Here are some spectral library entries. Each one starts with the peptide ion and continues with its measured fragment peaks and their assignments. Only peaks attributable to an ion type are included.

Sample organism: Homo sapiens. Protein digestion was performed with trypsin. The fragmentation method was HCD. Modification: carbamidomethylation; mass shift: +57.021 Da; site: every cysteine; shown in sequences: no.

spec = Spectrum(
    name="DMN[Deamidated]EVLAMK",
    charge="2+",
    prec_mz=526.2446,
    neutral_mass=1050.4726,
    mz=[129.1030, 130.0870, 147.1135, 185.1291, 213.1607, 217.0831, 219.0807, 229.0646, 229.1190, 245.0779, 247.0755, 260.1435, 278.1545, 284.1975, 324.1927, 326.1346, 342.2028, 344.0937, 344.1464, 349.1917, 362.1029, 413.2416, 457.2312, 462.2769, 473.1347, 491.1469, 561.3452, 672.3779, 690.3898, 787.4082, 805.4156],
    RelativeIntensity=[7, 6, 14, 2, 3, 2, 100, 4, 3, 15, 18, 2, 20, 4, 2, 2, 2, 2, 18, 25, 8, 2, 11, 17, 1, 4, 12, 3, 15, 3, 57],
    annotation=["y1-H2O", "y1-NH3", "y1", "int. LA", "int. VL", "int. N[Deamidated]E-CO", "a2", "b2-H2O", "int. EV", "int. N[Deamidated]E", "b2", "y2-H2O", "y2", "int. VLA", "int. EVL-H2O", "int. N[Deamidated]EV-H2O", "int. EVL", "b3-H2O", "int. N[Deamidated]EV", "y3", "b3", "int. EVLA", "int. N[Deamidated]EVL", "y4", "b4-H2O", "b4", "y5", "y6-H2O", "y6", "y7-H2O", "y7"]
)
ID confidence: 99%